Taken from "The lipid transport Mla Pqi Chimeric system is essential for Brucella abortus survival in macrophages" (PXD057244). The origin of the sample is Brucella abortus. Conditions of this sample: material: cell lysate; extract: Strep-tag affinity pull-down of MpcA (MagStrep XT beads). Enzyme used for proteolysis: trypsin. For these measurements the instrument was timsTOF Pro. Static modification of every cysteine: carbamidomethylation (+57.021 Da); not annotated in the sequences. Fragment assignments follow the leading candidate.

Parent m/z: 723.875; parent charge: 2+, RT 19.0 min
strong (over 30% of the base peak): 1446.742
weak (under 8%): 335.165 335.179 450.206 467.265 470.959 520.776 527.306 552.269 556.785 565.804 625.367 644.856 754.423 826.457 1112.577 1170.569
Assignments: 335.179 [y3 +GMK], 450.206 [y4 +D], 625.367 [b5], 754.423 [b6 +E], 1112.577 [b10], 556.785 [b10++], 1446.742 [precursor]
Possible identities:
#1 RQQIVEAATDGMK, probability 90%
Formula: C59H103N19O21S
Share of listed intensity explained: 90%
Protein match: Parvulin-like PPIase (BruAb1_1145, Q57D00)
Residues whose order the peaks leave open: R1-V5, A7-T9, G11-K13